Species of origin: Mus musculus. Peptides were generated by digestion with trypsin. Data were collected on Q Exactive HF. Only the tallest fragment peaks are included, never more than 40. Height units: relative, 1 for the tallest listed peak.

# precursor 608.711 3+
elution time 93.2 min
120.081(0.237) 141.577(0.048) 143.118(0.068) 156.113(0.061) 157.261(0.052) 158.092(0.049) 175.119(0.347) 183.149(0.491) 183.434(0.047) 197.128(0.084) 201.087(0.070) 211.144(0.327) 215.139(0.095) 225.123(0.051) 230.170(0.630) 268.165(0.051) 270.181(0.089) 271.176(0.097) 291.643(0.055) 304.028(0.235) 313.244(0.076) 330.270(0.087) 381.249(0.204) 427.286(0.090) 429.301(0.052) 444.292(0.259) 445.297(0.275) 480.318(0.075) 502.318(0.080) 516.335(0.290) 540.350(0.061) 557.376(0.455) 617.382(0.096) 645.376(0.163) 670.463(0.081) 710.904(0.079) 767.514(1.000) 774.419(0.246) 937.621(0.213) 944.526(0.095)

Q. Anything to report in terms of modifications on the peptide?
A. Yes (a TMT 6/10/11-plex tag on K2).

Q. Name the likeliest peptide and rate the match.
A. SK[TMT6plex]AEELGLPILGVLR [99%]

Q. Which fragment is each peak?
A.
175.119 y1
444.292 y4
557.376 y5
670.463 y6
767.514 y7
937.621 y9
445.297 b2
516.335 b3
645.376 b4
774.419 b5
944.526 b7
158.092 y1-17
271.176 y2-17
540.350 y5-17
427.286 b2-18
617.382 a4
183.149 LP-28 internal
201.087 AE internal
211.144 LP internal
268.165 GLP internal
270.181 LGV internal
381.249 LGLP internal
429.301 K[TMT6plex]A internal
480.318 PILGV internal
230.170 intact tag

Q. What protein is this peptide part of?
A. 3-ketoacyl-CoA thiolase A, peroxisomal (Acaa1a, Q921H8), residues 291 to 305; the same sequence is also encoded elsewhere (other genes: 1).

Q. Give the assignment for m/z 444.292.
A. Peak at m/z 444.292, assigned y4: the last 4 residues (GVLR), charge 1+.

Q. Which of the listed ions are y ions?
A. y1, y4, y5, y6, y7 and y9.